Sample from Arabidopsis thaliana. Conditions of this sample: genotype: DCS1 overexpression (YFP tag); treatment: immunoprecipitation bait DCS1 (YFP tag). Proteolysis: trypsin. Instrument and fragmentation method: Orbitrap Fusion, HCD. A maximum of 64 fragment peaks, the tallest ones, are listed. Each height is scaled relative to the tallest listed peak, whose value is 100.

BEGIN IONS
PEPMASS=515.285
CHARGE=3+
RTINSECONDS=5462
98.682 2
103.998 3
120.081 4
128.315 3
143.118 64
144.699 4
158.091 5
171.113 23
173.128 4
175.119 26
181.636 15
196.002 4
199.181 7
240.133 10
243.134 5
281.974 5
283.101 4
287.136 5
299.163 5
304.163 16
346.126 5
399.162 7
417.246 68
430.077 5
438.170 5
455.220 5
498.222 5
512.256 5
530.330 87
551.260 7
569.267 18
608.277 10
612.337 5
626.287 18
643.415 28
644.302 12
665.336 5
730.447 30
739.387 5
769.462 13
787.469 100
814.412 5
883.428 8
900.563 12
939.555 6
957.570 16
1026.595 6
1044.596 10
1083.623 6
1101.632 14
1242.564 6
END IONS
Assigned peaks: 143.118 is a2, 158.091 is y1-17, 171.113 is b2, 175.119 is y1, 243.134 is int LE, 287.136 is y2-17, 304.163 is y2, 417.246 is y3, 530.330 is y4, 569.267 is b8-18, 626.287 is b9-18, 643.415 is y5, 644.302 is b9, 730.447 is y6, 739.387 is b10-18, 769.462 is y7-18, 787.469 is y7, 814.412 is b11, 883.428 is b12-18, 900.563 is y8, 939.555 is y9-18, 957.570 is y9, 1026.595 is y10-18, 1044.596 is y10, 1083.623 is y11-18, 1101.632 is y11
Peptide: AVGGGTGSGLGSLLLER (prob. 0.99)
Modifications: none; Theoretical neutral mass: 1542.8366 Da; Intensity explained: 81%; Cleavages seen: 12 of 16; Neutral mass: 1542.833 Da; Cleavage: one end was not made by the enzyme